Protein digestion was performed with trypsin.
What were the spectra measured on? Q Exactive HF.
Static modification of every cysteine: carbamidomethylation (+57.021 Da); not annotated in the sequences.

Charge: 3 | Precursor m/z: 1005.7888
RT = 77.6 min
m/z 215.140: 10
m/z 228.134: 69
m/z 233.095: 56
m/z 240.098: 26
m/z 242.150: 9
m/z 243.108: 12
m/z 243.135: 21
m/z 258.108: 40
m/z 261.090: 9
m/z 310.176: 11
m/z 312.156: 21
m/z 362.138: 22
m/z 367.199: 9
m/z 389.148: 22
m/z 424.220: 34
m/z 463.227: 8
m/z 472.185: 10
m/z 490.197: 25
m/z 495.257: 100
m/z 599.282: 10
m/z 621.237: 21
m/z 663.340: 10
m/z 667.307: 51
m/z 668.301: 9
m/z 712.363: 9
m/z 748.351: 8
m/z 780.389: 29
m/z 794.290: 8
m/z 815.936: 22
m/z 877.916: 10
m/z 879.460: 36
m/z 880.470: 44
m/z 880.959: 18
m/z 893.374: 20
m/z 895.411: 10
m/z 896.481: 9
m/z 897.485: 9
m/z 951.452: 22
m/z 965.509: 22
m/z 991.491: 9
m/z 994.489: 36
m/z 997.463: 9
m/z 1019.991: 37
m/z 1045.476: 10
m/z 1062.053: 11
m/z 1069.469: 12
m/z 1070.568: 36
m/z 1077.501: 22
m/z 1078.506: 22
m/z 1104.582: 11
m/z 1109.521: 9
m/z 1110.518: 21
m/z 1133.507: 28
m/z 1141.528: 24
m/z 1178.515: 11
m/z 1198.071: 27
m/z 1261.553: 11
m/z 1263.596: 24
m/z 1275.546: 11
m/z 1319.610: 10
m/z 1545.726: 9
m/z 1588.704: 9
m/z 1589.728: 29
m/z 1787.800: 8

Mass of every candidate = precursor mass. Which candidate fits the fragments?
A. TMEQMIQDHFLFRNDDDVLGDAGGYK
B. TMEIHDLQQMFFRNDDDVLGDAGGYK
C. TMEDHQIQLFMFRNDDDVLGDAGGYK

Answer A: TMEQMIQDHFLFRNDDDVLGDAGGYK. The number of matched b and y ions is 21 for A, 11 for B and 11 for C.

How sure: high
Annotated peaks: 233.095 [b2], 240.098 [int EQ-18], 242.150 [int IQ], 258.108 [int EQ], 261.090 [int ME], 310.176 [y2], 362.138 [b3], 367.199 [y3], 389.148 [int MEQ], 424.220 [y4], 472.185 [b4-18], 490.197 [b4], 495.257 [y5], 621.237 [b5], 667.307 [y7], 780.389 [y8], 877.916 [y16^2], 879.460 [y9], 951.452 [y17^2], 994.489 [y10], 1019.991 [y18^2], 1077.501 [y19^2], 1109.521 [y11], 1141.528 [y20^2], 1198.071 [y21^2], 1261.553 [b10], 1263.596 [y22^2]